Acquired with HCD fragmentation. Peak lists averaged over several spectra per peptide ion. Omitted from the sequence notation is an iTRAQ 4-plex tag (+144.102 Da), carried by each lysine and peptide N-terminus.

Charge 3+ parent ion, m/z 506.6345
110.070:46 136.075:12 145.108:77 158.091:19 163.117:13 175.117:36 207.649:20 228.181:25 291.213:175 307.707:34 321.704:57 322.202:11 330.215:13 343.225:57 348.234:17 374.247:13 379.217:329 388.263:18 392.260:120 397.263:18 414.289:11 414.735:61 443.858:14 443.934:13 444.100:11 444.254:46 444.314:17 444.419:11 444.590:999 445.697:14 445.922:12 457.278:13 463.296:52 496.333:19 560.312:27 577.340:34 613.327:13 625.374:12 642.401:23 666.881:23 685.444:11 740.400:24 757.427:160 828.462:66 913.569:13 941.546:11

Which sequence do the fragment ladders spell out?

Precursor at m/z 506.6345 and 3+, hence neutral mass 1516.882 Da.

y ions: C-terminus first, starting mass water plus a proton (19.018):
y1 291.213: +272.195 = K(+144.10)
y2 392.260: +101.047 = T
y3 463.296: +71.036 = A
y4 577.340: +114.044 = N
Beyond the last y ion, up to the whole peptide (MH+): 940.55 = a gap, not read here

b series, read from the N-terminus, starting from a proton (1.007):
b2 414.289: +413.282 = maybe L/I + R, after taking off the terminal +144.10; order not shown
b4 642.401: +228.112 = maybe D + L/I, or E + V, or M + P; order not shown
b5 757.427: +115.026 = D
b6 828.462: +71.035 = A
b7 941.546: +113.084 = L/I

Sequence with mass gaps: (413.282 Da)(228.112 Da)DALNATK. Mass does not tell L from I, so L stands for either.

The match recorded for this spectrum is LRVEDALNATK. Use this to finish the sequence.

[+144.1021]-LR weighs 413.287, for the gap of 413.282.
VE weighs 228.111, for the gap of 228.112.
Its calculated mass is 1516.882 Da, and the precursor gives 1516.882.

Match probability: 0.99
What each peak is:
mz,ion
145.108,whole tag
207.649,b2++
291.213,y1
321.704,b4++
322.202,b4++ isotope
374.247,y2-H2O
379.217,b5++
392.260,y2
397.263,b2-NH3
414.289,b2
414.735,b6++
463.296,y3
496.333,b3-NH3
560.312,y4-NH3
577.340,y4
625.374,b4-NH3
642.401,b4
740.400,b5-NH3
757.427,b5
828.462,b6
941.546,b7